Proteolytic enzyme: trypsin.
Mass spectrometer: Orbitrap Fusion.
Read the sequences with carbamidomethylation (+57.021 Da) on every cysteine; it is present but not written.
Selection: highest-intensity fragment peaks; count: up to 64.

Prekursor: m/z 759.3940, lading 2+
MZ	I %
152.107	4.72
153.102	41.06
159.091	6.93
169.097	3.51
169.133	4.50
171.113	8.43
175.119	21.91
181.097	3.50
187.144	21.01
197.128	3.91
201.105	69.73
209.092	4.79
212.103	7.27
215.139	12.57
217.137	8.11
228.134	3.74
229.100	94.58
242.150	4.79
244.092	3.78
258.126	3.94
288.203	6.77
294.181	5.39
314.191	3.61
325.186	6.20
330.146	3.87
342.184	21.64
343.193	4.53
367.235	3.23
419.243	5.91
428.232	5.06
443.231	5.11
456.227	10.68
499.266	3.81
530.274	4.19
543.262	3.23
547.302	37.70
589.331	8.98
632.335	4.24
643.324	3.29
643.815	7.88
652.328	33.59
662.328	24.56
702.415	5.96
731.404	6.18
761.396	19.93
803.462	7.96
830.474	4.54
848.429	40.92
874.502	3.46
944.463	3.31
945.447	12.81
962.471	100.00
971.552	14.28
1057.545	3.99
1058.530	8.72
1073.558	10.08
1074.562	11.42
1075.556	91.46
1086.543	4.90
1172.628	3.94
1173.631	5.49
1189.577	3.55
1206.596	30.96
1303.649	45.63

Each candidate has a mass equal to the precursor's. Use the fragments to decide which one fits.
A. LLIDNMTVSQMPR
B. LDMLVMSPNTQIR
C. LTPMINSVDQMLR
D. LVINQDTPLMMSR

LTPMINSVDQMLR, labeled C.

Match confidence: 99%
Assignments: 175.119 y1; 187.144 a2; 197.128 b2-18; 201.105 internal-PM-28; 215.139 b2; 228.134 internal-IN; 229.100 internal-PM; 244.092 internal-DQ; 288.203 y2; 294.181 b3-18; 330.146 internal-TPM; 342.184 internal-PMI; 419.243 y3; 443.231 b4; 456.227 internal-PMIN; 530.274 y4-17; 543.262 internal-PMINS; 547.302 y4; 643.324 y11-18(2+); 643.815 y11-17(2+); 652.328 y11(2+); 662.328 y5; 761.396 y6; 848.429 y7; 944.463 y8-18; 945.447 y8-17; 962.471 y8; 1057.545 y9-18; 1058.530 y9-17; 1075.556 y9; 1189.577 y10-17; 1206.596 y10; 1303.649 y11
Likely also present: AVAWAVEQSGSTDPATLAETLR (3+, m/z 758.38): 171.113 b2; 242.150 b3; 428.232 b4; 499.266 b5; 589.331 y5; 702.415 y6; 803.462 y7; 874.502 y8; 971.552 y9